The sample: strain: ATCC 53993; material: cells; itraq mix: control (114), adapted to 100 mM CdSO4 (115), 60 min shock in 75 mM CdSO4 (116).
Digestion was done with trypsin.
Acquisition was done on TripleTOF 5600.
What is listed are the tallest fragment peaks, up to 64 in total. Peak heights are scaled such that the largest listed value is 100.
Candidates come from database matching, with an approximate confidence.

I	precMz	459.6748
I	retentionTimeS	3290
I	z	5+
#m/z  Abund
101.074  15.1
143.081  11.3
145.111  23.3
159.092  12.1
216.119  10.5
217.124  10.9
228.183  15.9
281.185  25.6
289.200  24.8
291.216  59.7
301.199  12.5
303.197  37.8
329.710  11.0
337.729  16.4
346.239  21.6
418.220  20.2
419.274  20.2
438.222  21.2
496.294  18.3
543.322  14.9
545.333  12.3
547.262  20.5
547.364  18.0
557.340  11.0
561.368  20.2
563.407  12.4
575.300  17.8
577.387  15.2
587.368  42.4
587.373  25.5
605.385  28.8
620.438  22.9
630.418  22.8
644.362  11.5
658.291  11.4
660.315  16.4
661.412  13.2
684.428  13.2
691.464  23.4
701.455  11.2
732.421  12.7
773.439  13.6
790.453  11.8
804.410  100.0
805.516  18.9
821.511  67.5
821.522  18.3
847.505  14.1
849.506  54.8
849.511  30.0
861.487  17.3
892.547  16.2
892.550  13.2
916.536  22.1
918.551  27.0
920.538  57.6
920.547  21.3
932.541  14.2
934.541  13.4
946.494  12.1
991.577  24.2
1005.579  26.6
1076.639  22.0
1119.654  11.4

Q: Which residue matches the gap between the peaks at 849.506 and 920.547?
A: Gap: 71.041 | Match: alanine (A) | Residue mass: 71.037

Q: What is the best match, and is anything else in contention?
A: (itraq4)-K(itraq4)STPFAAQVAAENAGK(itraq4)K(itraq4) - 99%

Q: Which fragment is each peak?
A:
cleaved tag	145.111
y1	291.216
b3++	303.197
y4-NH3++	337.729
y4++	346.239
b7++	496.294
y2	563.407
a3	577.387
b3-H2O	587.373
b3	605.385
y3	620.438
b4-H2O	684.428
y4	691.464
y5	805.516
a5	821.511
b5	849.506
a6	892.550
y6-H2O	916.536
b6	920.547
y6	934.541
b7	991.577
y7	1005.579
y8	1076.639
b8	1119.654

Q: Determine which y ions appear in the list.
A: y1, y2, y3, y4, y5, y6, y7 and y8.

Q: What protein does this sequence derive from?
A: Small ribosomal subunit protein uS11 (rpsK, A0A2W1K8A7), residues 59 to 75.

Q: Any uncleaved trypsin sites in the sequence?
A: The missed-cleavage count is 2, with no cut after K1 and K16.